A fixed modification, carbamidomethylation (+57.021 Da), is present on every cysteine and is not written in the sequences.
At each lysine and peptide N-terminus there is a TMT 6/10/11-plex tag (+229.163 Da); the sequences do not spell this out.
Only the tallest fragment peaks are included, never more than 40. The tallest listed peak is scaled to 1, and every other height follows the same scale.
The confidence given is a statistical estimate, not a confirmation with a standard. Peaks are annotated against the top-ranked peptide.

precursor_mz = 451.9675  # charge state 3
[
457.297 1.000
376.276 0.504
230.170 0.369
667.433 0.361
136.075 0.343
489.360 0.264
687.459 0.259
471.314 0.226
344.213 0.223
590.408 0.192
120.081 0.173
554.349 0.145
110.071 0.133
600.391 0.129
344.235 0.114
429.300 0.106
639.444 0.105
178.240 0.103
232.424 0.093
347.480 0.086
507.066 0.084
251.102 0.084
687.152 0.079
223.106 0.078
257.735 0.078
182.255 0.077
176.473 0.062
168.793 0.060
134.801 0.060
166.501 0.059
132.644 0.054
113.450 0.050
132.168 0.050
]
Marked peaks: 376.276 = y1, 489.360 = y2, 590.408 = y3, 687.459 = y4, 344.235 = y4++, 344.213 = b1, 457.297 = b2, 554.349 = b3, 667.433 = b4, 429.300 = a2, 230.170 = cleaved tag
Rank 1: NIPIPTLK - fairly confident, 95%
Monoisotopic mass: 1352.8797 Da | Precursor error: +0.7 ppm | Share of listed intensity explained: 61% | Bond coverage: 7 of 7 | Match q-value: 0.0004 | Order not fixed by the main ion series: none

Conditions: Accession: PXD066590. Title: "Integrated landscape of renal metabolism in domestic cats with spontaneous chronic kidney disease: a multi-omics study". The sample analysed here came from Felis catus. Experimental condition: material: kidney medulla. Protease used: trypsin. Acquisition was done on Orbitrap Fusion Lumos.